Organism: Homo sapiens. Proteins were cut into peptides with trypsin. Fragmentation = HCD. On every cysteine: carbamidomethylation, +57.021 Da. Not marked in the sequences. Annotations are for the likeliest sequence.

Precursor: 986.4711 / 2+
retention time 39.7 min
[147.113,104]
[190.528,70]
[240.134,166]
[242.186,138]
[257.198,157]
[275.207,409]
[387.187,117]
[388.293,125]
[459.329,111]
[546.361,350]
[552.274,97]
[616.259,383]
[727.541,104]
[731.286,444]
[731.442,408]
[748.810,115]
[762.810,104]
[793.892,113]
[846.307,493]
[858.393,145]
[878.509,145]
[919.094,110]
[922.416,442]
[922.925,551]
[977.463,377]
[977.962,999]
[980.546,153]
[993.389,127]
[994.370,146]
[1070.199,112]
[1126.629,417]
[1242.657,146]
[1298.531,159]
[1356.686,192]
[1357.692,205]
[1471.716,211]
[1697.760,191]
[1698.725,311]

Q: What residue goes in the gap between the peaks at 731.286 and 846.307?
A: The spacing of 115.021 matches aspartate (D), whose residue mass is 115.027.

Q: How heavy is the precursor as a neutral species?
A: Taking the proton mass 1.00728 off the m/z and then multiplying by 2 gives 1970.928 Da.

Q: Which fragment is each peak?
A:
| m/z | ion |
|---|---|
| 147.113 | y1 |
| 275.207 | y2 |
| 388.293 | y3 |
| 459.329 | y4 |
| 546.361 | y5 |
| 731.442 | y7 |
| 878.509 | y8 |
| 1126.629 | y10 |
| 1356.686 | y12 |
| 1471.716 | y13 |
| 922.416 | y16²⁺ |
| 387.187 | b3 |
| 616.259 | b5 |
| 731.286 | b6 |
| 846.307 | b7 |
| 993.389 | b8 |
| 1298.531 | b11 |
| 257.198 | y2-H2O |
| 240.134 | b2-H2O |
| 977.463 | parent-H2O²⁺ |
| 977.962 | parent-NH3²⁺ |
| 242.186 | int. LK |
| 922.925 | y16²⁺ 13C |
| 1357.692 | y12 13C |

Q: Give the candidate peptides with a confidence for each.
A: KEENDDDFTFGQSALKK
Confidence: secure

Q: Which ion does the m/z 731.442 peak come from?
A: The ion observed at m/z 731.442 is y7. It represents the last 7 residues (GQSALKK), charge 1+.

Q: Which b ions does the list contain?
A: b3, b5, b6, b7, b8 and b11.

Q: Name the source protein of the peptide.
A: S1 RNA-binding domain-containing protein 1 (SRBD1, Q8N5C6), residues 167 to 183.